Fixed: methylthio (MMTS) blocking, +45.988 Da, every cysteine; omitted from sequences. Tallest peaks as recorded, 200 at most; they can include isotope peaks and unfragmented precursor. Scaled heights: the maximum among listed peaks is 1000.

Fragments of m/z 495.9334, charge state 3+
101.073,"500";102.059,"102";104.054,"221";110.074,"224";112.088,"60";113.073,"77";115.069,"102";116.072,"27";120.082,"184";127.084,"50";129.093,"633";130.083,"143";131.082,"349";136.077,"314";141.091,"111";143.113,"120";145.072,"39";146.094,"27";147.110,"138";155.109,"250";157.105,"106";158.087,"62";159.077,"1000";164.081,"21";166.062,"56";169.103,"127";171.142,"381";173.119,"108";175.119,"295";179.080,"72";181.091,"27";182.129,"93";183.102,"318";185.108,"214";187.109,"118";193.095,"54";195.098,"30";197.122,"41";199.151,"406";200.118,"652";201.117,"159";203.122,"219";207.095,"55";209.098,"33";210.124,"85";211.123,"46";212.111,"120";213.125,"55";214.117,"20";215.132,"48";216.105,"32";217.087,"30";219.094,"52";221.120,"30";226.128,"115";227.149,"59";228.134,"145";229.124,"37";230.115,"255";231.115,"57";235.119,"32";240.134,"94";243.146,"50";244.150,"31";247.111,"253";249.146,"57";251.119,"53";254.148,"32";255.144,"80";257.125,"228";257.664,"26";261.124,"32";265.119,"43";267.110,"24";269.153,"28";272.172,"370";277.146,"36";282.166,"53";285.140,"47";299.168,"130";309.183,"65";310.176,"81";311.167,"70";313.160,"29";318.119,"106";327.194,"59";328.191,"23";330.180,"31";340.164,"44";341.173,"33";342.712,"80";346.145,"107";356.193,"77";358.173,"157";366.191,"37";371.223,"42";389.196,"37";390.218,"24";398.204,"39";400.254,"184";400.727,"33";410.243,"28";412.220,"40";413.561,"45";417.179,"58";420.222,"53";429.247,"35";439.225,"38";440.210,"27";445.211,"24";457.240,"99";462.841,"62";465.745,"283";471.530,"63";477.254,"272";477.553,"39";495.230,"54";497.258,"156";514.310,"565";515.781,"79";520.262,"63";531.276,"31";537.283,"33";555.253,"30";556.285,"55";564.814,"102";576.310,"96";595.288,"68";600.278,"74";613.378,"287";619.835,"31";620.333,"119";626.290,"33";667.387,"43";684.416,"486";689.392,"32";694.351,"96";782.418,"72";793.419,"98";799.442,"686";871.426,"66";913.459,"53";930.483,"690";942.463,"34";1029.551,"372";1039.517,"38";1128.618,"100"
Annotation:
| m/z | ion |
|---|---|
| 175.119 | y1 |
| 272.172 | y2 |
| 514.310 | y4 |
| 613.378 | y5 |
| 684.416 | y6 |
| 342.712 | y6++ |
| 799.442 | y7 |
| 930.483 | y8 |
| 465.745 | y8++ |
| 1029.551 | y9 |
| 1128.618 | y10 |
| 564.814 | y10++ |
| 159.077 | b2 |
| 230.115 | b3 |
| 358.173 | b4 |
| 457.240 | b5 |
| 255.144 | y2-NH3 |
| 249.146 | y4-NH3++ |
| 667.387 | y6-NH3 |
| 782.418 | y7-NH3 |
| 913.459 | y8-NH3 |
| 619.835 | y11-H2O++ |
| 620.333 | y11-NH3++ |
| 340.164 | b4-H2O |
| 440.210 | b5-NH3 |
| 131.082 | a2 |
| 330.180 | a4 |
| 429.247 | a5 |
| 203.122 | internal VM-CO |
| 214.117 | internal VN |
| 228.134 | internal QV |
| 231.115 | internal VM |
| 243.146 | internal NK |
| 257.125 | internal GAQ |
| 346.145 | internal VMD |
| 356.193 | internal GAQV |
| 417.179 | internal VMDA |
| 445.211 | internal VVMD |
| 104.054 | M immonium |
| 112.088 | R-NH3 immonium |
Proposed peptide: TGAQVVMDAVNKPR (very high)
PTMs: none
Chemical formula: C62H108N20O20S
Monoisotopic mass: 1484.7769 Da
Mass error: +1.0 ppm
Share of listed intensity explained: 43%
Bond coverage: 11 of 13
Source protein: Inositol-1-monophosphatase (KY290_014166, A0ABQ7VNV2)
Position in protein: 89-102
Protein's organism: Solanum tuberosum
Order not shown by the fragments: T1-G2, N11-K12

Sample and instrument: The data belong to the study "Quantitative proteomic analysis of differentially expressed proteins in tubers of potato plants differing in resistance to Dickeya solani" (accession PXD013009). Origin (species): Solanum tuberosum. Sample conditions: material: tuber tissue. Digestion protease: trypsin. Which instrument? Q Exactive.